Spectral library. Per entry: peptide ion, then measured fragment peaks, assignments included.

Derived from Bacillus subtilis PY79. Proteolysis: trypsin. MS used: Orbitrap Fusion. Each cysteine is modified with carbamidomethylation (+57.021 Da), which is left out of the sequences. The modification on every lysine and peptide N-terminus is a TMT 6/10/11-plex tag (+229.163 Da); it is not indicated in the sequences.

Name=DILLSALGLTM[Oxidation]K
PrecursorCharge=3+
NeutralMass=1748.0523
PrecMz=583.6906
110.072,17.4
120.081,5.5
123.081,4.4
143.118,4.1
175.120,3.9
176.160,3.2
178.232,22.5
188.160,3.6
209.079,2.7
214.053,2.2
215.140,2.4
220.187,2.2
230.171,28.2 [cleaved tag]
231.134,2.8
248.182,61.4
251.126,2.2
254.150,2.6
259.271,100.0
264.177,2.3
271.144,3.6
273.212,2.2
280.685,4.2
303.679,2.3 [y3-H2O++]
315.261,4.4
343.256,3.6
345.199,4.8 [b1+]
376.278,31.0 [y1+]
377.241,12.2
386.246,2.2
388.734,2.9 [y5-H2O++]
412.761,6.5
430.288,2.6 [a2+]
458.284,17.2 [b2+]
459.316,12.5 [y2-CH4SO+]
490.325,3.8
507.832,3.3
523.315,9.1 [y2+]
560.365,33.4 [y3-CH4SO+]
571.369,36.3 [b3+]
586.874,2.3
624.364,27.8 [y3+]
673.449,4.7 [y4-CH4SO+]
674.450,16.1
684.454,24.5 [b4+]
687.408,5.3
687.909,11.6
688.886,2.4
712.457,4.7
714.475,2.8
730.472,15.0 [y5-CH4SO+]
753.478,27.5 [b5-H2O+]
771.488,32.0 [b5+]
787.534,5.8
794.472,3.8 [y5+]
824.514,18.7 [b6-H2O+]
842.526,32.8 [b6+]
901.575,4.9
918.603,3.4
955.606,6.9 [b7+]
1012.633,15.9 [b8+]
1065.603,5.9
1414.345,3.5
1662.601,3.4
1717.920,3.9
Confidence: 0.99

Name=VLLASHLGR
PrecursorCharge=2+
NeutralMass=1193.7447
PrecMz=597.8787
110.071,21.3 [imm H]
136.076,1.6
158.093,2.7 [y1-NH3+]
175.119,11.1 [y1+]
176.160,4.3
188.160,5.1
197.104,2.1
215.114,1.9 [y2-NH3+]
223.156,2.2
225.099,3.6
230.171,36.9 [cleaved tag]
232.141,4.3 [y2+]
248.181,22.8
251.151,4.6
259.264,96.0
296.136,3.2 [int(ASH)]
301.244,14.6 [a1+]
315.258,1.8
328.199,2.1 [y3-NH3+]
329.239,20.6 [b1+]
338.183,3.6 [int(SHL)]
345.225,3.9 [y3+]
376.277,2.3
402.769,1.7
409.221,3.3 [int(LASH)]
414.329,2.1 [a2+]
416.767,3.9 [b6-H2O++]
422.253,2.1
442.324,16.3 [b2+]
465.258,3.3 [y4-NH3+]
482.284,2.7 [y4+]
494.310,3.7
522.305,4.0
555.409,16.7 [b3+]
567.866,2.2
569.317,3.8 [y5+]
626.446,21.7 [b4+]
635.389,2.7
640.354,9.1 [y6+]
664.417,2.8
685.484,3.9 [a5+]
692.406,4.2
695.468,12.0 [b5-H2O+]
713.479,36.9 [b5+]
736.414,1.7 [y7-NH3+]
753.439,13.7 [y7+]
805.497,1.8
806.492,4.3
822.542,11.6 [a6+]
832.526,2.5 [b6-H2O+]
849.498,2.2 [y8-NH3+]
850.538,14.6 [b6+]
862.512,2.2
866.523,31.4 [y8+]
880.532,1.6
965.592,11.8
976.593,1.7
1001.589,1.9
1018.621,2.3
1019.608,16.7
1020.644,2.4 [b8+]
1036.625,85.0
1176.730,7.5
1194.755,100.0 [precursor+]
Confidence: 0.99